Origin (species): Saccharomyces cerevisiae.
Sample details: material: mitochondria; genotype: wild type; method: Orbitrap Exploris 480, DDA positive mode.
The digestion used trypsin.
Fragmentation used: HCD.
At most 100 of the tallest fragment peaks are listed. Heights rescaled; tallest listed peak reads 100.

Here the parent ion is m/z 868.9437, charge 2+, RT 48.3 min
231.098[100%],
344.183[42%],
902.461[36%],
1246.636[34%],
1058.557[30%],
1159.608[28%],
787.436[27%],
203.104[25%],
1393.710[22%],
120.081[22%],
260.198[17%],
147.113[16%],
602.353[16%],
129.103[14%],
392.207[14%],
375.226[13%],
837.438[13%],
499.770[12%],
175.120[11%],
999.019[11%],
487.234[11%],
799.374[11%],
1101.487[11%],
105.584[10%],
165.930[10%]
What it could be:
  TEIFSTGVDGQAGVDIK (99%)
Modified residues: none; Precursor mass error: +5.8 ppm; Matched intensity: 80%; Bond coverage: 11 of 16; From protein: Iron-sulfur cluster biogenesis chaperone, mitochondrial (SSQ1, Q05931); Location: 459-475; Measured neutral mass: 1735.873 Da
Labelled peaks: y1+ (147.113), y2+ (260.198), y3+ (375.226), y6+ (602.353), y8+ (787.436), y9+ (902.461), y11+ (1058.557), y12+ (1159.608), y13+ (1246.636), y14+ (1393.710), b2+ (231.098), b3+ (344.183), y1-H2O+ (129.103), a2+ (203.104), immonium F (120.081)